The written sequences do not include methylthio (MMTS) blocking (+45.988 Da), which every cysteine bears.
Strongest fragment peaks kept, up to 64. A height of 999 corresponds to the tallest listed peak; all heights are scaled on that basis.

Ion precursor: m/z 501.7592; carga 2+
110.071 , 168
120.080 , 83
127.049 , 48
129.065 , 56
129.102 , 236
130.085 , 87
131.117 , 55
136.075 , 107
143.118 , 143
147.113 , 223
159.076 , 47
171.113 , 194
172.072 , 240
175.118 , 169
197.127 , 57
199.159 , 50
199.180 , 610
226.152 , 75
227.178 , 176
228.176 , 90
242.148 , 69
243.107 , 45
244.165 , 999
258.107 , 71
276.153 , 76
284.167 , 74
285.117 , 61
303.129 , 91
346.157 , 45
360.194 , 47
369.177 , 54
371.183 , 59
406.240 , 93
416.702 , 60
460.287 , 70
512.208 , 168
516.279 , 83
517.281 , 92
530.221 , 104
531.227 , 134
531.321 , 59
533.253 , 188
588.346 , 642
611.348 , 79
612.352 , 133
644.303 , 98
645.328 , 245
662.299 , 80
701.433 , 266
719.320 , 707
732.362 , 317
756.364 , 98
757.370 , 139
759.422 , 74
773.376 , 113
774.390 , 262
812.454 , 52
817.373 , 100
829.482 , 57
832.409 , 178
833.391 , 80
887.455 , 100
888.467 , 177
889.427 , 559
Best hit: LGLGEGAEEK, 99%
Elemental formula: C42H71N11O17 | Theoretical neutral mass: 1001.5029 Da | Bond coverage: 7 of 9 | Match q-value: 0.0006 | Protein: Regulator of chromosome condensation 1 (Rcc1, A0A8I6AEW5) | Location: 407-416 | Taxon: Rattus norvegicus | Stretches of unproven order: G6-E8
Peaks accounted for: 129.102 y1-H2O, 130.085 y1-NH3, 143.118 a2, 147.113 y1, 171.113 b2, 258.107 internal EGA, 276.153 y2, 416.702 y8^2+, 533.253 y5, 662.299 y6, 719.320 y7, 832.409 y8, 889.427 y9
Likely interfering peptide: SSQIGAVVSR (2+, m/z 502.28): 175.118 y1, 303.129 b3, 460.287 y4, 531.321 y5, 588.346 y6, 701.433 y7

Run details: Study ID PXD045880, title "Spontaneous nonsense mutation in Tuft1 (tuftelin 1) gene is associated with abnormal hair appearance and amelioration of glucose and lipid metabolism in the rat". Organism of origin: Rattus norvegicus. Liver powder solubilised in 1% SDS, reduced with TCEP, alkylated with MMTS, SP4 cleanup, Lys-C/trypsin digestion, C18 desalting; 50 cm C18 nanoLC, 120 min gradient, Orbitrap Exploris 480 DDA with FAIMS (-40/-60 V). Experimental condition: strain: BXH6 recombinant inbred; material: liver; genotype: wild type. Proteolysis: trypsin. MS/MS on Orbitrap Exploris 480, fragmentation by HCD.